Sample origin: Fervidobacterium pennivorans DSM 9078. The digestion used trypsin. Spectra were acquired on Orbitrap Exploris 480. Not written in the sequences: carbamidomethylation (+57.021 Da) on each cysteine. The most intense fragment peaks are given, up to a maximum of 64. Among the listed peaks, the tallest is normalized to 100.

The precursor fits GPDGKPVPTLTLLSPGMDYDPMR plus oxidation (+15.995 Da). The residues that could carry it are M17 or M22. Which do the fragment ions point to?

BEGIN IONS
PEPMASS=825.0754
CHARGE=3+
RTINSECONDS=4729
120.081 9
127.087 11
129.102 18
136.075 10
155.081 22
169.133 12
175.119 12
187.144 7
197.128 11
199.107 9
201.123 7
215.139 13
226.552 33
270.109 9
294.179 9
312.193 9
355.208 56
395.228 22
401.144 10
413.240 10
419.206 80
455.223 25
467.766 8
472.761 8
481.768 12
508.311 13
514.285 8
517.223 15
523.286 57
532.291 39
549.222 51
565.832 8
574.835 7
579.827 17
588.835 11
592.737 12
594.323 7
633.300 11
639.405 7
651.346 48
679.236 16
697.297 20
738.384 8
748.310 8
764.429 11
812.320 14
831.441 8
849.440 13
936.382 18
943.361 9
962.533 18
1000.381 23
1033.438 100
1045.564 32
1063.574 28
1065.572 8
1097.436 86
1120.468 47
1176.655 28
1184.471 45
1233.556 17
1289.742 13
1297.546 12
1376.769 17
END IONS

Modification site M22, peptide GPDGKPVPTLTLLSPGMDYDPM[Oxidation]R. M22 fits y3 at 419.206 and y6 at 812.320; the alternative, M17, fails to.

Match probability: 0.99
Explained peaks: 127.087 a2 | 136.075 imm. Y | 155.081 b2 | 169.133 int PV-CO | 175.119 y1 | 187.144 int TL-CO | 197.128 int PV | 199.107 int PT | 201.123 int LS | 215.139 int TL | 270.109 b3 | 294.179 int PVP | 312.193 int PTL | 355.208 y3-CH4SO | 395.228 int PVPT | 413.240 int PTLT | 419.206 y3 | 455.223 b5 | 472.761 b10-H2O++ | 481.768 b10++ | 508.311 int PVPTL | 517.223 y9-CH4SO++ | 523.286 b11-H2O++ | 532.291 b11++ | 549.222 y9++ | 579.827 b12-H2O++ | 588.835 b12++ | 592.737 y10++ | 594.323 int PDGKPV | 633.300 y5-CH4SO | 639.405 int PTLTLL | 651.346 b7 | 679.236 int PGMDYD | 697.297 y5 | 812.320 y6 | 831.441 b17++ | 849.440 b9 | 936.382 y8-CH4SO | 943.361 y7 | 962.533 b10 | 1000.381 y8 | 1033.438 y9-CH4SO | 1045.564 b11-H2O | 1063.574 b11 | 1097.436 y9 | 1120.468 y10-CH4SO | 1176.655 b12 | 1184.471 y10 | 1233.556 y11-CH4SO | 1289.742 b13 | 1297.546 y11 | 1376.769 b14